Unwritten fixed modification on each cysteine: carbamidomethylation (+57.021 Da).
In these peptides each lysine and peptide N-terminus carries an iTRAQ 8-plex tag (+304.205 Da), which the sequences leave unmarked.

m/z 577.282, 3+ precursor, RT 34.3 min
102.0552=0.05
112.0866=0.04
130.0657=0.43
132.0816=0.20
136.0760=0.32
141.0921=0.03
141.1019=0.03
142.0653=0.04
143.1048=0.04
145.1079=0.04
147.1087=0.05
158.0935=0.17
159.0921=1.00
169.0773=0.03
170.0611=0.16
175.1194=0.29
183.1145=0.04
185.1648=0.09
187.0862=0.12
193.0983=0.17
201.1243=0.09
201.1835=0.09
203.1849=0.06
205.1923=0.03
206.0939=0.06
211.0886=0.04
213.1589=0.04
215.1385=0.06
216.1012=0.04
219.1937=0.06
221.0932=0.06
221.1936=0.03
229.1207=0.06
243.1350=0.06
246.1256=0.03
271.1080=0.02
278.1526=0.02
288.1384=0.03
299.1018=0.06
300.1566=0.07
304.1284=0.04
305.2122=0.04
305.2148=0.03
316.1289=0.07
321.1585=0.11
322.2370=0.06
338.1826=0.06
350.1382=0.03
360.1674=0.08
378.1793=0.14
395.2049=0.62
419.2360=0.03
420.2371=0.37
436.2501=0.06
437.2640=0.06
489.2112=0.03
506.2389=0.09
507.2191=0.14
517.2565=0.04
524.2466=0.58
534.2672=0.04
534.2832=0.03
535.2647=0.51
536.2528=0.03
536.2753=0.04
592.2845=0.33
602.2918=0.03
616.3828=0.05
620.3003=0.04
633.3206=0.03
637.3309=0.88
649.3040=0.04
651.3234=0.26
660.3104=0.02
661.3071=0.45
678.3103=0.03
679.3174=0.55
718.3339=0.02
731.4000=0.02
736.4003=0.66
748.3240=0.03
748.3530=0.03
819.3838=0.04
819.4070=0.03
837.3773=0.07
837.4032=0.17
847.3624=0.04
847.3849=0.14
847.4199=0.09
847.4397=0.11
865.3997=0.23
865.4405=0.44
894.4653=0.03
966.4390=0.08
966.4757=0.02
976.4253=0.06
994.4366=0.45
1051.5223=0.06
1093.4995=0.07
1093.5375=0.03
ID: DDGSWEVIEGYR - firm
Modifications: only the fixed ones
Molecular formula: C69[13C]7H112N19[15N]O26
Monoisotopic mass: 1728.8262 Da
Explained intensity: 77%
Bonds covered: 11 of 11
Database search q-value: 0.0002
From protein: Glutamate dehydrogenase 1, mitochondrial (Glud1, P26443)
Protein positions: 125-136
Neutral mass: 1728.824 Da
Residues the ladder does not order: none
Labelled peaks:
175.1194	y1+
338.1826	y2+
395.2049	y3+
524.2466	y4+
637.3309	y5+
736.4003	y6+
865.4405	y7+
1051.5223	y8+
420.2371	b1+
535.2647	b2+
592.2845	b3+
679.3174	b4+
865.3997	b5+
994.4366	b6+
1093.4995	b7+
158.0935	y1-NH3+
321.1585	y2-NH3+
378.1793	y3-NH3+
506.2389	y4-H2O+
507.2191	y4-NH3+
620.3003	y5-NH3+
847.4397	y7-H2O+
517.2565	b2-H2O+
661.3071	b4-H2O+
847.3849	b5-H2O+
976.4253	b6-H2O+
651.3234	a4+
837.4032	a5+
185.1648	internal-VI-CO
193.0983	internal-GY-CO
201.1243	internal-EV-CO
213.1589	internal-VI
215.1385	internal-IE-CO
221.0932	internal-GY
229.1207	internal-EV
243.1350	internal-IE
300.1566	internal-IEG
316.1289	internal-WE
102.0552	immonium E
112.0866	immonium R-NH3
136.0760	immonium Y
159.0921	immonium W
305.2122	tag ion

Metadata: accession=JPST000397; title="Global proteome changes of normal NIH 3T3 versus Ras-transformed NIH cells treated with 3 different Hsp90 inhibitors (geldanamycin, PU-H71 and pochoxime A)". In terms of species, the sample is from Mus musculus. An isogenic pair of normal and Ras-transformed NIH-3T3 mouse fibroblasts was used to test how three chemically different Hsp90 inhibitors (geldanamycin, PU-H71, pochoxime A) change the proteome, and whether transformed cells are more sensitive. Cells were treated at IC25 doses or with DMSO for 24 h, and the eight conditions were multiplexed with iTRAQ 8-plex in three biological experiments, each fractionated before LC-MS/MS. Recorded for this sample: material: cultured fibroblast cells; time: 24 h treatment; medium: DMEM with 10% fetal bovine serum; mixed in run: normal NIH-3T3 and Ras-transformed NIH-3T3 cells treated with vehicle (DMSO), geldanamycin, PU-H71 or pochoxime A. Proteolysis was carried out with trypsin. Recorded on TripleTOF 5600.